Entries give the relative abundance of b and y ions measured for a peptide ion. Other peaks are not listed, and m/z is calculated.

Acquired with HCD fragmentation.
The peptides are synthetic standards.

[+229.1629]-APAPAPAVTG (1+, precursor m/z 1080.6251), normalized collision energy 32
276.155 4 y3
301.207 68 b1
398.260 17 b2
444.245 63 y5
469.297 100 b3
515.282 4 y6
566.350 10 b4
612.335 46 y7
637.387 99 b5
683.372 6 y8
734.440 3 b6
780.425 41 y9
805.477 28 b7
904.545 23 b8
1005.593 9 b9

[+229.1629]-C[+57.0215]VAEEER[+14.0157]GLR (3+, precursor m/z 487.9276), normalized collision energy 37
175.119 35 y1
258.174 22 y4++
288.203 4 y2
322.696 100 y5++
345.224 25 y3
387.217 28 y6++
390.201 34 b1
487.257 35 y8++
489.269 37 b2
536.791 18 y9++
559.279 6 b7++
560.306 35 b3
587.790 11 b8++
644.332 20 b9++
689.349 33 b4
818.392 29 b5
947.434 6 b6

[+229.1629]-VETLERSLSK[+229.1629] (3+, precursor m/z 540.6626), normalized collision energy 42
288.700 1 y3++
329.239 32 b1
376.276 38 y1
410.266 39 y5++
458.281 43 b2
463.308 100 y2
474.787 4 y6++
479.282 24 b6++
522.798 7 b7++
531.329 16 y7++
559.329 63 b3
576.392 34 y3
579.340 3 b8++
581.853 26 y8++
622.856 6 b9++
646.375 22 y9++
663.424 51 y4
672.413 37 b4
801.456 22 b5

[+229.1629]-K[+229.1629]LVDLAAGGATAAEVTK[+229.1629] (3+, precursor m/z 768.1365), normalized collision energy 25
376.276 71 y1
457.807 50 b4++
477.323 79 y2
514.349 14 b5++
549.868 36 b6++
576.392 57 y3
585.387 57 b7++
613.897 36 b8++
642.408 36 b9++
677.927 86 b10++
705.434 64 y4
728.450 100 b11++
763.969 86 b12++
776.472 86 y5
799.488 86 b13++
847.509 43 y6
864.009 93 b14++
913.543 79 b15++
948.556 43 y7
964.067 43 b16++
1019.593 14 y8
1076.615 14 y9
1098.729 7 b6
1133.636 21 y10
1169.766 7 b7
1204.673 14 y11
1226.787 7 b8
1388.795 7 y13

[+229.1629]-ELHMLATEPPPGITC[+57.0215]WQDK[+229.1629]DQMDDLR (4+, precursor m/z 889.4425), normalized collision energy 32
175.119 9 y1
288.203 65 y2
305.182 52 b3++
359.213 5 b1
370.702 65 b4++
403.230 12 y3
427.244 52 b5++
462.762 52 b6++
472.297 10 b2
513.286 16 b7++
577.807 24 b8++
609.356 47 b3
625.324 8 y8++
626.334 13 b9++
736.352 18 y16+++
740.396 33 b4
768.703 66 y17+++
777.356 15 y6
801.054 65 y18+++
839.906 6 y11++
853.480 28 b5
919.922 3 y12++
924.517 24 b6
970.446 13 y13++
1025.565 7 b7
1055.498 14 y15++
1096.047 4 b17++
1104.025 65 y16++
1152.551 71 y17++
1153.561 49 b18++
1154.608 34 b8
1201.078 100 y18++
1249.641 8 y8
1316.123 5 y20++
1351.641 4 y21++

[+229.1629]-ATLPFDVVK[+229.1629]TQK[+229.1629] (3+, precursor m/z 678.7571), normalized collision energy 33
301.207 18 b1
376.276 16 y1
402.255 24 b2
481.824 16 y4++
504.334 9 y2
515.339 48 b3
531.358 13 y5++
580.892 100 y6++
605.382 25 y3
638.405 7 y7++
711.940 4 y8++
715.445 26 b9++
759.460 3 b5
760.466 81 y9++
765.968 8 b10++
817.008 14 y10++
829.998 11 b11++
867.532 16 y11++
874.487 42 b6
962.640 9 y4
973.556 6 b7
1061.708 3 y5
1072.624 3 b8

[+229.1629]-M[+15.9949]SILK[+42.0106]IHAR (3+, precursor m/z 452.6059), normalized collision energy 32
175.119 19 y1
192.111 26 y3++
246.156 32 y2
248.653 14 y4++
333.706 18 y5++
377.206 10 b1
383.215 92 y3
390.248 19 y6++
430.759 5 b5++
446.790 4 y7++
464.238 33 b2
490.306 3 y8++
496.299 100 y4
555.831 3 b7++
577.322 35 b3
666.405 69 y5
690.406 24 b4
779.489 29 y6
860.511 14 b5
973.595 4 b6
979.605 2 y8

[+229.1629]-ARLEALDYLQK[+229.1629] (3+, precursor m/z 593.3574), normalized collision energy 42
229.158 6 b2++
252.671 1 y2++
301.207 2 b1
350.221 16 b4++
376.276 34 y1
385.740 6 b5++
442.282 7 b6++
457.308 2 b2
499.795 100 b7++
504.334 37 y2
581.327 12 b8++
617.418 16 y3
637.869 1 b9++
699.435 5 b4
770.472 5 b5
780.482 13 y4
883.556 2 b6
895.509 5 y5
998.583 27 b7
1008.593 1 y6
1161.646 4 b8
1274.731 2 b9

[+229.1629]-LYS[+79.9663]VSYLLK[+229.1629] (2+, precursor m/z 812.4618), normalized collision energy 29
343.254 86 b1
376.276 100 y1
489.360 51 y2
506.318 57 b2
602.444 35 y3
765.507 35 y4
852.539 54 y5
859.416 4 b5
951.608 41 y6
1118.606 7 y7
1135.564 11 b7
1248.648 9 b8
1281.669 6 y8

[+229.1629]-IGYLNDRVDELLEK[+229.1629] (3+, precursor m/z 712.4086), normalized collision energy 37
343.254 31 b1
376.276 63 y1
400.276 15 b2
505.318 42 y2
531.301 21 b7++
563.339 31 b3
580.835 5 b8++
615.866 56 y8++
618.402 40 y3
638.348 100 b9++
673.380 5 y9++
676.423 21 b4
702.870 24 b10++
731.486 27 y4
759.412 13 b11++
786.943 5 y11++
790.466 15 b5
815.954 10 b12++
860.529 50 y5
868.475 6 y12++
880.475 21 b13++
896.986 56 y13++
905.493 35 b6
975.556 23 y6
1074.624 16 y7
1230.725 2 y8
1275.689 6 b9
1404.732 3 b10
1517.816 2 b11

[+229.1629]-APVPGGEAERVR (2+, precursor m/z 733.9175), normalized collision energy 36
175.119 12 y1
274.187 9 y2
301.207 100 b1
398.260 18 b2
430.288 13 y3
485.757 27 y9++
497.328 48 b3
535.291 3 y10++
559.331 1 y4
583.817 22 y11++
597.327 13 b10++
630.368 13 y5
646.862 5 b11++
651.403 2 b5
708.424 3 b6
816.432 2 y7
837.467 12 b7
873.454 4 y8
908.504 4 b8
970.506 54 y9
1037.547 10 b9
1069.575 5 y10
1166.628 72 y11
1193.648 3 b10

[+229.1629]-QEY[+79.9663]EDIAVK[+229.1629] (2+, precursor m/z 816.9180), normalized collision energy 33
330.236 15 y4++
358.229 52 b1
376.276 100 y1
475.344 40 y2
487.271 34 b2
546.381 45 y3
659.465 70 y4
730.301 11 b3
774.492 16 y5
859.344 12 b4
903.535 9 y6
974.371 78 b5
1087.455 28 b6
1146.565 11 y7
1158.492 40 b7
1257.560 38 b8
1275.607 16 y8

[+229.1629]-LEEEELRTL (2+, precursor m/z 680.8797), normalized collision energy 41
132.102 3 y1
233.150 17 y2
343.254 36 b1
389.251 23 y3
472.297 32 b2
502.335 68 y4
564.809 17 b7++
601.339 42 b3
615.332 3 b8++
631.377 23 y5
730.382 66 b4
760.420 21 y6
859.425 100 b5
889.463 22 y7
972.509 19 b6
1018.505 30 y8

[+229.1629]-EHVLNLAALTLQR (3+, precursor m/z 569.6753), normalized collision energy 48
175.119 14 y1
248.639 16 b2++
298.174 10 b3++
303.178 3 y2
354.716 3 b4++
359.213 48 b1
411.737 7 b5++
416.262 4 y3
468.279 25 b6++
496.272 100 b2
517.309 6 y4
595.340 23 b3
630.393 5 y5
701.430 8 y6
708.424 4 b4
772.468 7 y7
822.467 3 b5
885.552 1 y8
999.595 1 y9